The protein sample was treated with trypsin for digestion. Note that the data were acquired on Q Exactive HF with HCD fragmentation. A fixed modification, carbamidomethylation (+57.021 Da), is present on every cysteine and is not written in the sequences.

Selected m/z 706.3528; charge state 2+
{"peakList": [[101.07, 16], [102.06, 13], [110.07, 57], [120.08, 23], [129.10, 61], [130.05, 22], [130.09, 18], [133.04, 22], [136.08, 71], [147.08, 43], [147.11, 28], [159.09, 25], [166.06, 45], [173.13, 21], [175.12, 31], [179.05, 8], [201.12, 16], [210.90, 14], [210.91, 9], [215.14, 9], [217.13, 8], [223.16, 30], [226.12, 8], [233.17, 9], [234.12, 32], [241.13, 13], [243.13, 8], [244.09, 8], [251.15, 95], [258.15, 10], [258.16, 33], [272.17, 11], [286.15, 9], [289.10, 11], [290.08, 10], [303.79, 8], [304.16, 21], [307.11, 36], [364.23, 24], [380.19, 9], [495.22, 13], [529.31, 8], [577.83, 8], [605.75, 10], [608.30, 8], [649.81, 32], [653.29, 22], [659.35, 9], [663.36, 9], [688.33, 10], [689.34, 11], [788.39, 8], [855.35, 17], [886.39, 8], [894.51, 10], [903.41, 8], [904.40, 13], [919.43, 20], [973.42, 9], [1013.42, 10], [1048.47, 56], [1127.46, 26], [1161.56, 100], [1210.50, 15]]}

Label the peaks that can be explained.
101.07  immonium Q
102.06  immonium E
110.07  immonium H
175.12  y1
223.16  a2
251.15  b2
286.15  y2-H2O
304.16  y2
364.23  b3
380.19  internal HLE
649.81  y10++
659.35  y5
788.39  y6
919.43  y7
1048.47  y8
1161.56  y9

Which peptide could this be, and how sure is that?
IHLEMEQINER
Reliability: 0.99

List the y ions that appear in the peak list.
y1, y2, y5, y6, y7, y8, y9 and y10.

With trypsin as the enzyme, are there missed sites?
None.